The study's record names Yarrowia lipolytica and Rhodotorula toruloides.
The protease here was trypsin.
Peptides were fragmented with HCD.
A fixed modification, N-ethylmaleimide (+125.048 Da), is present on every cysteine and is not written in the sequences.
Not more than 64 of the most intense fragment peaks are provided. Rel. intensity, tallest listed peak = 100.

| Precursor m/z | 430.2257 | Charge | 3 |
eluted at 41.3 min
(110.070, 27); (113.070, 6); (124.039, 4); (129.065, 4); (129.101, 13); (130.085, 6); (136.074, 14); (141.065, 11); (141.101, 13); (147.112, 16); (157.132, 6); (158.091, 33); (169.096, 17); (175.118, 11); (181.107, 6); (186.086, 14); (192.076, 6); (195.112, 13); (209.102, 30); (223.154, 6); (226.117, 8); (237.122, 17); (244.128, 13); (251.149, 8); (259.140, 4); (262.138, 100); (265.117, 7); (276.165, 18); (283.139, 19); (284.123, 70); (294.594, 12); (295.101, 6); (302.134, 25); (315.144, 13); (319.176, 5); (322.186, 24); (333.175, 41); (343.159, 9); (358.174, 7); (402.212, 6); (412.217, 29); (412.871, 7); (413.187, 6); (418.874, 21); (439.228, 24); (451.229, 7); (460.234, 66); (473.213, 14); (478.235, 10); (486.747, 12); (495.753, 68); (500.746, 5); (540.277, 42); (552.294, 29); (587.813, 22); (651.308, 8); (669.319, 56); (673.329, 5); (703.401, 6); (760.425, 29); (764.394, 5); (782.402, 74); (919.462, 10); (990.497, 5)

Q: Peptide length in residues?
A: The peptide is 11 residues long.

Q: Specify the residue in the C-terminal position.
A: R = arginine.

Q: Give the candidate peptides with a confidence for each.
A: NALAHLETYTR, 99%

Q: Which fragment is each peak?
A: y1 +R = 175.118, y2 +T = 276.165, y3 +Y = 439.228, y4 +T = 540.277, y5 +E = 669.319, y6 +L = 782.402, y7 +H = 919.462, y7(2+) = 460.234, y8 +A = 990.497, y8(2+) = 495.753, y9(2+) +L = 552.294, y10(2+) +A = 587.813, b2 +NA = 186.086, y2-NH3 = 259.140, y5-H2O = 651.308, y6-H2O = 764.394, y7-H2O(2+) = 451.229, y8-H2O(2+) = 486.747, a2 = 158.091, int(AH-CO) = 181.107, int(AH) = 209.102, int(HL-CO) = 223.154, int(TY-CO) = 237.122, int(HL) = 251.149, int(TY) = 265.117, int(LAH) = 322.186, Imm-H = 110.070, Imm-Y = 136.074

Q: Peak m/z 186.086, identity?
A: You are looking at b2 at m/z 186.086, which corresponds to the first 2 residues (NA), charge 1+.